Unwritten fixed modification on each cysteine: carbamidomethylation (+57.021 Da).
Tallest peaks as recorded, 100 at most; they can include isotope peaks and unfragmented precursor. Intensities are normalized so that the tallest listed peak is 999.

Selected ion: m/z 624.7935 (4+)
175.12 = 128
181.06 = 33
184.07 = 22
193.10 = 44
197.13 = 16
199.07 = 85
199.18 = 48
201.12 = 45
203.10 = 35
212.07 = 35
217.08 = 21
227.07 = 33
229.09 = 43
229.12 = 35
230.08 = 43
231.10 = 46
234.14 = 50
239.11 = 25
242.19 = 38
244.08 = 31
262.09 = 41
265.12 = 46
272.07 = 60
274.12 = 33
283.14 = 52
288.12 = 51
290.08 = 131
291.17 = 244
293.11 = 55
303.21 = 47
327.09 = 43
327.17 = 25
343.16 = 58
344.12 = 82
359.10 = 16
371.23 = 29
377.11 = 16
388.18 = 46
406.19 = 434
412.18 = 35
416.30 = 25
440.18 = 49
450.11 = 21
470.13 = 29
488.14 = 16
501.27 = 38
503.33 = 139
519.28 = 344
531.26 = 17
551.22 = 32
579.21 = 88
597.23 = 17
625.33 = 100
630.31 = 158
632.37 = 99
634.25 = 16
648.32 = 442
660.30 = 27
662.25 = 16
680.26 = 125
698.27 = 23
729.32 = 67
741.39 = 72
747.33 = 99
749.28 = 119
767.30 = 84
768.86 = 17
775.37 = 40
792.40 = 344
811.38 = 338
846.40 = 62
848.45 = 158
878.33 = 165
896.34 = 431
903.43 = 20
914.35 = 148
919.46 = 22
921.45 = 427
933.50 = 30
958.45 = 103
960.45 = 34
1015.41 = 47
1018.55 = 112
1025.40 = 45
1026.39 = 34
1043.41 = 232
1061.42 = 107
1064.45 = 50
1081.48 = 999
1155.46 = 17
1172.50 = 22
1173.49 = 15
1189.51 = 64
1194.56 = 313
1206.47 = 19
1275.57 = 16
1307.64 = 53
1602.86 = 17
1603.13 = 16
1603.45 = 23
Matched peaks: y2 +KR at 303.21, y3 +L at 416.30, y4 +S at 503.33, y5 +E at 632.37, y6 +C at 792.40, y7 +E at 921.45, y8 +C at 1081.48, y9 +I at 1194.56, y10 +L at 1307.64, y12++ +ND at 768.86, b2 +LK at 242.19, b3 +E at 371.23, b4 +C at 531.26, b5 +E at 660.30, b6 +S at 747.33, b7 +V at 846.40, b8 +N at 960.45, b10 +ND at 1189.51, y6-NH3 at 775.37, y7-H2O at 903.43, y8-NH3 at 1064.45, b6-H2O at 729.32, b10-NH3 at 1172.50, int. NDL at 343.16, int. NND at 344.12, int. CES-H2O at 359.10, int. CES at 377.11, int. CEC at 450.11
Peptide candidates:
  LKECESVNNDLICECESLKR (0.99)
Modifications: only the fixed ones | Bond coverage: 16 of 19 | Stretches of unproven order: L1-K2, N9-D10, K19-R20

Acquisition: Source organism: Schistosoma mansoni. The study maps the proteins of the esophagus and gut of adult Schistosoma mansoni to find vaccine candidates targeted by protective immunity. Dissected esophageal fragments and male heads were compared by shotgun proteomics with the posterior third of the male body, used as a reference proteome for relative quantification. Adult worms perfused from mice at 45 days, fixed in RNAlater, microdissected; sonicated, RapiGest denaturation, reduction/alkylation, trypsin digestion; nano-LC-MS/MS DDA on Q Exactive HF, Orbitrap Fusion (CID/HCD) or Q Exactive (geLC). Recorded for this sample: material: esophageal fragment; time: adult, 45 days after mouse infection. For digestion, trypsin was used.